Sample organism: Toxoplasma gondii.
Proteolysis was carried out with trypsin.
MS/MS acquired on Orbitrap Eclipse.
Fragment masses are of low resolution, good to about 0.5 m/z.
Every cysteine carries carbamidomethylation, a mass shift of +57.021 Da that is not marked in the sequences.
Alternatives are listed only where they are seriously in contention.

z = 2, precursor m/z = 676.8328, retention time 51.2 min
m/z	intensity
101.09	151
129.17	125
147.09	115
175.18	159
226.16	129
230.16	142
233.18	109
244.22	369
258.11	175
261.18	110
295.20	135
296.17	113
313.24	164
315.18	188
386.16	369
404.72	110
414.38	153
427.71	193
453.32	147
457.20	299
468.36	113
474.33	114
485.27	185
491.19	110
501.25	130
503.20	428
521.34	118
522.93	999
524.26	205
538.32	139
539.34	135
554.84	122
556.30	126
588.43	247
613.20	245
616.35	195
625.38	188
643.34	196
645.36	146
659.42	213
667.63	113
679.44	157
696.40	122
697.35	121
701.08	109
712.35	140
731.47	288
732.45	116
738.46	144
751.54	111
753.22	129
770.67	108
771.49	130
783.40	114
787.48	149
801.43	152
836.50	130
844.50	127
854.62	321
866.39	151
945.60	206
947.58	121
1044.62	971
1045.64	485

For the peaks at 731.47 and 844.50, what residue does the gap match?
The difference is 113.03, which corresponds to leucine or isoleucine (L/I), residue mass 113.08.

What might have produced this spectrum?
M(+15.99)LM(+15.99)TLDIPGSSR - very high, 99%

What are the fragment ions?
- y1+, 175.18
- a2+, 233.18
- b2+, 261.18
- y5-H2O+, 485.27
- b4-H2O+, 491.19
- y5+, 503.20
- y6+, 616.35
- y7+, 731.47
- y7+ iso1, 732.45
- y8+, 844.50
- y9+, 945.60
- b8+, 947.58

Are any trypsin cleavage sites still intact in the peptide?
No missed cleavages.

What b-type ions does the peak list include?
b2 and b8.

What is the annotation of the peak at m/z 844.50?
Ion: y8+. m/z: 844.50. Corresponds to the last 8 residues (LDIPGSSR), charge 1+.